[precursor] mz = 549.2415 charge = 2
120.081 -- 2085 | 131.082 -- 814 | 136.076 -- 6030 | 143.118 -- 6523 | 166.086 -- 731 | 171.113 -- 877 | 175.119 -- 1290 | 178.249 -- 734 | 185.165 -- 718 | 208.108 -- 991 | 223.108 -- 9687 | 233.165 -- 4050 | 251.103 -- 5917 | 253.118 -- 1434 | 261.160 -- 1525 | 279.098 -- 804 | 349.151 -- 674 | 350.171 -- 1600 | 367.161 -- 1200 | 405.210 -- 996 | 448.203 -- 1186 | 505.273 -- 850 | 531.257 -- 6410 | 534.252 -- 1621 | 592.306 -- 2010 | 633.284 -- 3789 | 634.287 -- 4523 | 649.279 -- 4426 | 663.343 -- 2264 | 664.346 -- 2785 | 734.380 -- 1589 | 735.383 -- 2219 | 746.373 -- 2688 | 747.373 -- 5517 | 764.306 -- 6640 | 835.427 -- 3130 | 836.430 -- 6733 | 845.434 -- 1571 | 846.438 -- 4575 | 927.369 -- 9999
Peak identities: 175.119 (y1 +R), 405.210 (y3 +TE), 534.252 (y4 +E), 649.279 (y5 +D), 764.306 (y6 +D), 927.369 (y7 +Y), 171.113 (b2 +GI), 143.118 (a2), 136.076 (immonium Y)
Likeliest peptide: GIYDDETER
ID confidence: 99%
Alternative assignments: nothing close
Mods: none
Molecular formula: C45H68N12O20
Error: +1.1 ppm
Backbone bonds with an ion: 6 of 8
Organism: Moorella thermoacetica
Order taken from the database: G1-I2, T7-E8
Probably mixed in: SYVLGQGEDK/2 at m/z 548.27, with 251.103 (b2), 350.171 (b3), 448.203 (y4), 633.284 (y6), 746.373 (y7), 845.434 (y8)

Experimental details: This one is from Moorella thermoacetica ATCC 39073. Experimental condition: strain: ATCC 39073. Proteolysis was carried out with trypsin. The instrument in this experiment was Orbitrap Fusion Lumos; ions were fragmented by HCD.